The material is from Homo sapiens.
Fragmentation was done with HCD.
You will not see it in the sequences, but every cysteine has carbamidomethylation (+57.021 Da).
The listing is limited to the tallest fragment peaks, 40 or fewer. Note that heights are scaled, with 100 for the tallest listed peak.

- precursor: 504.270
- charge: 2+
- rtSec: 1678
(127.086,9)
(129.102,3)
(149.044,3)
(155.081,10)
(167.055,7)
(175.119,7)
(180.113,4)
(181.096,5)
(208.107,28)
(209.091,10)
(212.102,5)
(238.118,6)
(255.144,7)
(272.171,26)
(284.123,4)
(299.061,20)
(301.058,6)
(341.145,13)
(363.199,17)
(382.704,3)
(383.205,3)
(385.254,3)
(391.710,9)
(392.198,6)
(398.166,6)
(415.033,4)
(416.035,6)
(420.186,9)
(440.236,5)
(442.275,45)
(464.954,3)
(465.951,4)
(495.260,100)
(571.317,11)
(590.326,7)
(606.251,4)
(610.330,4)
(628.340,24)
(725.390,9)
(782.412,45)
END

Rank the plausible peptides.
QPGPGEGLPR 90%

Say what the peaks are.
127.086 internal PG-CO
155.081 internal PG
175.119 y1
208.107 b2-H2O
209.091 b2-NH3
212.102 internal GPG
255.144 a3
272.171 y2
284.123 internal PGE
341.145 internal GPGE
363.199 y7²⁺
382.704 y8-H2O²⁺
385.254 y3
391.710 y8²⁺
420.186 b5-NH3
440.236 y9²⁺
442.275 y4
495.260 p-H2O²⁺
571.317 y5
606.251 b7-NH3
610.330 y6-H2O
628.340 y6
725.390 y7
782.412 y8

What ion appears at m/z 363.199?
The ion observed at m/z 363.199 is y7²⁺. It represents the last 7 residues (PGEGLPR), charge 2+.

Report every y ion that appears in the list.
y1, y2, y3, y4, y5, y6, y7, y8 and y9.

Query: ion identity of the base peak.
m/z 495.260 = p-H2O²⁺; the whole peptide after loss of water.

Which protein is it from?
Transcription factor RelB (RELB, Q01201), residues 72 to 81.